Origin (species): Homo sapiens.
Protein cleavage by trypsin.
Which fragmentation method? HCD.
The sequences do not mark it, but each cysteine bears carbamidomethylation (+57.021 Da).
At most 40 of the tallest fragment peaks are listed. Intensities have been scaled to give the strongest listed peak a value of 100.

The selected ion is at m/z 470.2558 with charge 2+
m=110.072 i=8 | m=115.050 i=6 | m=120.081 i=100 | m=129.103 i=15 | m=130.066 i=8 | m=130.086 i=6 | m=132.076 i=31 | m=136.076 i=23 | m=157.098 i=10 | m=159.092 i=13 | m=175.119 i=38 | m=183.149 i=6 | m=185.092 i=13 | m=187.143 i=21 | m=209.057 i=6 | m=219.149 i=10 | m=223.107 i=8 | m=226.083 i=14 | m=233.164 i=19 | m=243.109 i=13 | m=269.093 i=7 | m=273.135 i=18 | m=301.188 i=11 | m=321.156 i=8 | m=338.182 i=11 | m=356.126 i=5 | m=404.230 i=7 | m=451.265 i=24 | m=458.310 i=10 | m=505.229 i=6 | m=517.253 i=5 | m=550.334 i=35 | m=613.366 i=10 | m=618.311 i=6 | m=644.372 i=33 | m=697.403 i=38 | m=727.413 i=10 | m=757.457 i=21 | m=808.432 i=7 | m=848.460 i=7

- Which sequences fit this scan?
  - NQFVLYR	99%

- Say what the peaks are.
  120.081 → immonium F
136.076 → immonium Y
175.119 → y1
226.083 → b2-NH3
243.109 → b2
321.156 → y2-NH3
338.182 → y2
451.265 → y3
550.334 → y4
697.403 → y5
808.432 → y6-NH3

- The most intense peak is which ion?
  The peak at m/z 120.081 belongs to immonium F, i.e. the immonium ion of phenylalanine.

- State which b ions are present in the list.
  b2.

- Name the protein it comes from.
  Kininogen-1 (KNG1, P01042), residues 52 to 58.